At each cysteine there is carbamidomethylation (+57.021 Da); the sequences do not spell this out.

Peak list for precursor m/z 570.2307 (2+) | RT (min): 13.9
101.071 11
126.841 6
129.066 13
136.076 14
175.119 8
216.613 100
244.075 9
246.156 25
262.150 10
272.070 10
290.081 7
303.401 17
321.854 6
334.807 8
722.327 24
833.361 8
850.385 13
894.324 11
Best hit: ECQGGSCVSR, 90%
Modifications: only the fixed ones | Molecular formula: C41H70N16O18S2 | Monoisotopic mass: 1138.4495 Da | Precursor mass error: -2.4 ppm | Matched intensity: 30% | Cleavages seen: 4 of 9 | Protein: Chloride channel accessory 3B (Clca3b, E9PUL3) | Protein positions: 199-208 | Precursor neutral mass: 1138.447 Da
Annotated peaks: y1 at 175.119; y2 at 262.150; y7 at 722.327; y8 at 850.385; b2 at 290.081; y8-NH3 at 833.361; b2-H2O at 272.070; Q immonium at 101.071

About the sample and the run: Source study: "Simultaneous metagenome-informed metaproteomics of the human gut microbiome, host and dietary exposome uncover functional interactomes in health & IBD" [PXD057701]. Organisms in this study: Homo sapiens and Mus musculus. Protein cleavage by trypsin. Tandem mass spectra were obtained by HCD.